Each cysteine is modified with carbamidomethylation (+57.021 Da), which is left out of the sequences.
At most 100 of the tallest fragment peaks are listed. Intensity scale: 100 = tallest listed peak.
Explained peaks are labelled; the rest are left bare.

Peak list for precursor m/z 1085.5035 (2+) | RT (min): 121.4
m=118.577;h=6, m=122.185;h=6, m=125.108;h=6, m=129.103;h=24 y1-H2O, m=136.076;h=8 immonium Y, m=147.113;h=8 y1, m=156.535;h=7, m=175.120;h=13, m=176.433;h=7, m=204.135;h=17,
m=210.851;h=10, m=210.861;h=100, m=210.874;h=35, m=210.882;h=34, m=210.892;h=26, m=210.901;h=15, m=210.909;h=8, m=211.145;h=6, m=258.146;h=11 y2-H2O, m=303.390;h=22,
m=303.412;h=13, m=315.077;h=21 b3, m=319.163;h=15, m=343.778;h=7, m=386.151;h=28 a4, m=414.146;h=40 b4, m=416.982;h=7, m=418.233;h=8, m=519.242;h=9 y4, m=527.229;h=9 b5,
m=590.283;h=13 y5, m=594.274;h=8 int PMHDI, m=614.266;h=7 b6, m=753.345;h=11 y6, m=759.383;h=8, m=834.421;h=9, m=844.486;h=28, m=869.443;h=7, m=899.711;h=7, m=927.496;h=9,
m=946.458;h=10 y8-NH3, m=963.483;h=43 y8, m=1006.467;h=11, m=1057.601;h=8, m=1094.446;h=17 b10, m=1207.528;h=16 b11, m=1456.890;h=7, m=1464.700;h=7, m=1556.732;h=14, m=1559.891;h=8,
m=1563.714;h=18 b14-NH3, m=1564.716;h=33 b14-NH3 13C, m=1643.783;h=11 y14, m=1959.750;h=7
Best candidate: CGN(-nh3)VISPMHDIPLYANEEK
Assignment confidence: leaning

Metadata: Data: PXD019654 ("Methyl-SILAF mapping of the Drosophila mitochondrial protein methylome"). Sample from Drosophila melanogaster. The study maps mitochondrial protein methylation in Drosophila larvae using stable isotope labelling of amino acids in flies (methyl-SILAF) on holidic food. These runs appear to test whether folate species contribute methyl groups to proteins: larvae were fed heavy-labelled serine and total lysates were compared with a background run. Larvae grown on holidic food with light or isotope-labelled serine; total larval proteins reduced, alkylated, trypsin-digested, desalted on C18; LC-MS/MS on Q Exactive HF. Digestion protease: trypsin. Fragmentation was done with HCD.